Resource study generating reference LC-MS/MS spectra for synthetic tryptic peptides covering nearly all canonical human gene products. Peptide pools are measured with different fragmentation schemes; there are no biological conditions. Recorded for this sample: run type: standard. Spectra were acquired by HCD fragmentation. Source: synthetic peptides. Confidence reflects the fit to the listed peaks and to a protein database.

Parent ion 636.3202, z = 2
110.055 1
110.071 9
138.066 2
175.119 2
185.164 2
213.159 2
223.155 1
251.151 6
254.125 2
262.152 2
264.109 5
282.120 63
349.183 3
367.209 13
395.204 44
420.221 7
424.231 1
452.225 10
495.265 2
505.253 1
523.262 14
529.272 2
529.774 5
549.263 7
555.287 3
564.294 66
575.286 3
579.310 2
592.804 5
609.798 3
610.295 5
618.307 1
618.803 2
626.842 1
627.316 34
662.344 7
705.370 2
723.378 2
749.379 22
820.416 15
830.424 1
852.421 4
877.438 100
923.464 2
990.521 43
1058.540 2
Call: SGHLGASLEASSR
Confidence: 0.99
PTMs: none
Calculated mass: 1270.6266 Da
Mass error: -0.6 ppm
Precursor neutral mass: 1270.626 Da
Residues whose order the peaks leave open: none
Fragment matches:
  110.07 imm. H
  175.12 y1
  223.16 internal HL-CO
  251.15 internal HL
  254.13 a3
  262.15 y2
  264.11 b3-H2O
  282.12 b3
  349.18 y3
  367.21 a4
  395.20 b4
  420.22 y4
  424.23 a5
  452.23 b5
  495.27 a6
  505.25 b6-H2O
  523.26 b6
  549.26 y5
  555.29 y11-H2O^2
  564.29 y11^2
  592.80 y12^2
  610.30 b7
  627.32 precursor-H2O^2
  662.34 y6
  705.37 b8-H2O
  723.38 b8
  749.38 y7
  820.42 y8
  852.42 b9
  877.44 y9
  923.46 b10
  990.52 y10